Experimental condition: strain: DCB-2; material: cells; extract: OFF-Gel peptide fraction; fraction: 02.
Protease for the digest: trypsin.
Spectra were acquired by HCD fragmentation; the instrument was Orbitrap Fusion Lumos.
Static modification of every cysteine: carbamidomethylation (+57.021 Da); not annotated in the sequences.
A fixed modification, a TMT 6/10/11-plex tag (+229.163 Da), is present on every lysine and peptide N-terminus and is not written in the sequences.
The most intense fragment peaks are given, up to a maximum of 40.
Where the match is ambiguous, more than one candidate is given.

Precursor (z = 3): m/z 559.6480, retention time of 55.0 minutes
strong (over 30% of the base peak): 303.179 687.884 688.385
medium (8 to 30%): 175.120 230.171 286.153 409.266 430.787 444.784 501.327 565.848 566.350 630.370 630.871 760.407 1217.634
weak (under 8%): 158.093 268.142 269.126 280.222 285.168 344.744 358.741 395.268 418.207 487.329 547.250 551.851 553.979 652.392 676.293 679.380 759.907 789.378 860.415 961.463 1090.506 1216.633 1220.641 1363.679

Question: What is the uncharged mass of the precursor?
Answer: Taking the proton mass 1.00728 off the m/z and then multiplying by 3 gives 1675.922 Da.

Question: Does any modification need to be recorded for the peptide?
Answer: No, none.

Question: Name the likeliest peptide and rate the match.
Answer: KETALEEDQR - near certain, 99%

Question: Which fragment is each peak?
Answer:
| m/z | ion |
|---|---|
| 158.093 | y1-NH3 |
| 175.120 | y1 |
| 230.171 | intact tag |
| 285.168 | y2-H2O |
| 286.153 | y2-NH3 |
| 303.179 | y2 |
| 358.741 | b2++ |
| 409.266 | b3++ |
| 418.207 | y3 |
| 444.784 | b4++ |
| 501.327 | b5++ |
| 547.250 | y4 |
| 565.848 | b6++ |
| 566.350 | b6++ 13C |
| 630.370 | b7++ |
| 630.871 | b7++ 13C |
| 676.293 | y5 |
| 687.884 | b8++ |
| 789.378 | y6 |
| 860.415 | y7 |
| 961.463 | y8 |
| 1090.506 | y9 |

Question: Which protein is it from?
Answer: Flagellar Assembly Protein A N-terminal region domain-containing protein (Dhaf_4099, B8FTL6), residues 193 to 202.